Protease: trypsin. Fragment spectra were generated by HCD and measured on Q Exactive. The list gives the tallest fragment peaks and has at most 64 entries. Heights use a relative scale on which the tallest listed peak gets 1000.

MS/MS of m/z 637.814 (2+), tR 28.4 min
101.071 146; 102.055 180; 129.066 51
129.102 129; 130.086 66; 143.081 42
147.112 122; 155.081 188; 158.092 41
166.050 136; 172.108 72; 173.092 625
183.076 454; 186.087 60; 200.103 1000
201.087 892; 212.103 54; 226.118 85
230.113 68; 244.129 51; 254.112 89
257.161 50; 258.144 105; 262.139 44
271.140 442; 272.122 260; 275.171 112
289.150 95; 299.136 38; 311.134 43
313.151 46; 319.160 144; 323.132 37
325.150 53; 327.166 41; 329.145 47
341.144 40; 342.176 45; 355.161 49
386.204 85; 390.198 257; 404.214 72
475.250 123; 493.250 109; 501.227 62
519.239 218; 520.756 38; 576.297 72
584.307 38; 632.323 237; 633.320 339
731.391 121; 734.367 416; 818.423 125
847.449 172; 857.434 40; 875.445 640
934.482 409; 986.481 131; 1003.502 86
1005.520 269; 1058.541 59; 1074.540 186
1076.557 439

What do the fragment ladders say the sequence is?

A precursor at m/z 637.814 with charge 2+ means a neutral mass of 1273.613 Da.

y series (read from the C-terminus; start 19.018, water plus a proton):
y1 147.112: +128.094 = K
y2 262.139: +115.027 = D
y3 319.160: +57.021 = G
y4 390.198: +71.038 = A
y5 519.239: +129.041 = E
y6 632.323: +113.084 = L/I
y7 731.391: +99.068 = V
y8 818.423: +87.032 = S
y9 875.445: +57.022 = G
y10 1003.502: +128.057 = Q
y11 1074.540: +71.038 = A
Subtracting the last y ion from MH+: 200.08 = a gap that may be A + E (this step gives no order)

b-ion ladder, read starting at the N-terminus, from a single proton (1.007):
b2 201.087: +200.080 = a gap that may be A + E (this step gives no order)
b3 272.122: +71.035 = A

From these steps alone: {200.080}AQGSVLEAGDK. Any L could be I.

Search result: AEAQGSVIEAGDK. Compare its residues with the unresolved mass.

AE weighs 200.080, for the gap of 200.080.
Peptide mass: 1273.615 Da (calculated).

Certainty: confident, 99%
Fragment matches:
mz,ion
147.112,y1
262.139,y2
319.160,y3
390.198,y4
519.239,y5
632.323,y6
731.391,y7
818.423,y8
875.445,y9
1003.502,y10
1074.540,y11
201.087,b2
272.122,b3
129.102,y1-18
130.086,y1-17
501.227,y5-18
857.434,y9-18
986.481,y10-17
493.250,y10-18^2
183.076,b2-18
254.112,b3-18
173.092,a2
244.129,a3
129.066,AG internal
158.092,QG-28 internal
172.108,AQ-28 internal
186.087,QG internal
200.103,AQ internal
311.134,EAQ-18 internal
329.145,EAQ internal
101.071,imm(Q)
102.055,imm(E)